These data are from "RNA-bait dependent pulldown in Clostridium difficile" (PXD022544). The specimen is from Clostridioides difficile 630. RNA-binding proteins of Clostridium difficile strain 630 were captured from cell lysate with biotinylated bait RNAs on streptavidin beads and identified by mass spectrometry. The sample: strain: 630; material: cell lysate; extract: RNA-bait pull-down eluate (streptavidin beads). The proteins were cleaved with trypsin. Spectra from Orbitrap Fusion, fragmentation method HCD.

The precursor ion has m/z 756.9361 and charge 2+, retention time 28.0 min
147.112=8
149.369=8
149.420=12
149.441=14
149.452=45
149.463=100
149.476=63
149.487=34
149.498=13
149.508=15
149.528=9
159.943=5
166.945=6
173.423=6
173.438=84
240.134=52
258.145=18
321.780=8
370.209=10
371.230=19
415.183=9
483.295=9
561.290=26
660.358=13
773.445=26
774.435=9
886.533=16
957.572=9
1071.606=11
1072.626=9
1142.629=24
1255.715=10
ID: EKIANAILVGDIEK, 99%
Mods: none | Precursor error: +1.1 ppm | Backbone bonds with an ion: 9 of 13
Fragment ions:
147.11,y1
240.13,b2-H2O
258.15,b2
370.21,IANA internal
371.23,b3
415.18,GDIE internal
561.29,y5
660.36,y6
773.45,y7
886.53,y8
957.57,y9
1071.61,y10
1142.63,y11
1255.72,y12